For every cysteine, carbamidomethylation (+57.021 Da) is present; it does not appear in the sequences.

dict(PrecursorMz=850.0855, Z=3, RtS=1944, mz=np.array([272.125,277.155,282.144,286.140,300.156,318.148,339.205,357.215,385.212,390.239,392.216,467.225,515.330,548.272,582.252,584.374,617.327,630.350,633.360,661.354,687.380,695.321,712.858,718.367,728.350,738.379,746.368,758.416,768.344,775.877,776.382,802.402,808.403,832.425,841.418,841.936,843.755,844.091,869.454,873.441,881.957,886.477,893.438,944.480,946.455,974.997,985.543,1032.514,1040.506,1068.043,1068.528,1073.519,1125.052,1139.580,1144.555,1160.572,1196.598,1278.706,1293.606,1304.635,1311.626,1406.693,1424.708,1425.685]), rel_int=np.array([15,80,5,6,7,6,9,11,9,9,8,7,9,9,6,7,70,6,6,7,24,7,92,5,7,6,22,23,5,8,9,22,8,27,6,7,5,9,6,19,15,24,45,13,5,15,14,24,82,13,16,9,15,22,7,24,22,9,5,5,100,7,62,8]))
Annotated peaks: 282.144 (b3-H2O), 286.140 (internal DAV), 300.156 (b3), 385.212 (internal DAVV), 467.225 (b5-H2O), 515.330 (y5), 582.252 (b6-H2O), 687.380 (y7), 758.416 (y8), 775.877 (y16²⁺), 776.382 (y16²⁺ iso1), 832.425 (y17²⁺), 844.091 (precursor-H2O³⁺), 869.454 (y9-NH3), 873.441 (y18-NH3²⁺), 881.957 (y18²⁺), 886.477 (y9), 974.997 (y19²⁺), 985.543 (y10), 1032.514 (y20²⁺), 1125.052 (y22²⁺), 1160.572 (y23²⁺)
Possible identities:
* EVANADWVLDAAGTQVQAGDAVVAR with a sodium ion in place of a proton (+21.982 Da) (unlocalised): 90%
From protein: exoribonuclease II (MXAN_0024, Q1DGB6)
Position in protein: 98-122
Protein's organism: Myxococcus xanthus
Neutral mass: 2547.235 Da

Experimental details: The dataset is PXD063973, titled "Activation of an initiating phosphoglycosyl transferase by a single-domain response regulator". Sample origin: Myxococcus xanthus DK 1622. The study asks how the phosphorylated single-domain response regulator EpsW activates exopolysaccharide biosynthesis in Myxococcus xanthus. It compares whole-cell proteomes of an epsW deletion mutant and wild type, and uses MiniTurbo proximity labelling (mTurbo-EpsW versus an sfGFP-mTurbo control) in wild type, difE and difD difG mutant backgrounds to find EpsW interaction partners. Recorded for this sample: strain: DK1622 background; material: cells. Cleavage enzyme: trypsin. MS/MS on Orbitrap Exploris 480, fragmentation by HCD.